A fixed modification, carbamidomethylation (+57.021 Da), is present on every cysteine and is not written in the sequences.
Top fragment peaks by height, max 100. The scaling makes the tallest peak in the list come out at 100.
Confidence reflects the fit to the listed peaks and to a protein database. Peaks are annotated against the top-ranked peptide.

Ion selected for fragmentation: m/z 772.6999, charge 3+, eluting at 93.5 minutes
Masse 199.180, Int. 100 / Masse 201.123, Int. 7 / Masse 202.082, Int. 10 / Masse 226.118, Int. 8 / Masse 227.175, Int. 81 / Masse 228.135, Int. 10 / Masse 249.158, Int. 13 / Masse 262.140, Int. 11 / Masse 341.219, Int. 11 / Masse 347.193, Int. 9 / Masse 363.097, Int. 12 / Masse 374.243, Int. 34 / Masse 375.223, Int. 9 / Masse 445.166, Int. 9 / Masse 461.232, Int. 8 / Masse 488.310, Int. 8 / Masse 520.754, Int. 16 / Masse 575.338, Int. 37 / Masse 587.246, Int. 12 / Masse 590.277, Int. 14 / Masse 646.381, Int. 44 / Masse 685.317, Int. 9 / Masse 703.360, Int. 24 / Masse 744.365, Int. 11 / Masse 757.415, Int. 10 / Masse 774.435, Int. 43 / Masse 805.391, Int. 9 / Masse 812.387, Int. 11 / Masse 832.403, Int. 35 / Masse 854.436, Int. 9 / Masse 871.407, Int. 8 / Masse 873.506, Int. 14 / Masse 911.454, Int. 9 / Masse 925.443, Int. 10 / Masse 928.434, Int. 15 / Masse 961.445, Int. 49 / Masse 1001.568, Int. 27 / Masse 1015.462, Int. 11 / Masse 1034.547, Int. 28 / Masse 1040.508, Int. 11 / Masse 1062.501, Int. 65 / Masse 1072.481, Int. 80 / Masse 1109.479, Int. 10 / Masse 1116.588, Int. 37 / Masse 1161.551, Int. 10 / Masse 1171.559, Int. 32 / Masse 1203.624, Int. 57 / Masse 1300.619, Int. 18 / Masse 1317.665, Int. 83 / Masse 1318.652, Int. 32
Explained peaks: 1062.501 -> y9+, 961.445 -> y8+, 832.403 -> y7+, 703.360 -> y6+, 520.754 -> b9++, 928.434 -> b16++, 590.277 -> y5+, 587.246 -> b5+, 812.387 -> b7+, 1040.508 -> b9+, 1161.551 -> y10+, 347.193 -> y3+, 911.454 -> b8+, 461.232 -> y4+
Putative peptide: DGEERPKVEDVTEELENAEK
Assignment confidence: 0.99
Modifications: none
Molecular formula: C95H154N26O41
Calculated monoisotopic mass: 2315.0765 Da
Precursor error: +0.6 ppm
Backbone bonds with an ion: 12 of 19
Organism: Plasmodium berghei
Residues whose order the peaks leave open: D1-R5, P6-K7, A18-K20
Likely also present: IINSDQVQASLLDK [z=2] - 227.175 -> b2+, 262.140 -> y2+, 341.219 -> b3+, 375.223 -> y3+, 488.310 -> y4+, 575.338 -> y5+, 646.381 -> y6+, 774.435 -> y7+, 873.506 -> y8+, 1116.588 -> y10+, 1203.624 -> y11+, 1317.665 -> y12+

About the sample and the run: Proteolysis: trypsin. What were the spectra measured on? Q Exactive Plus.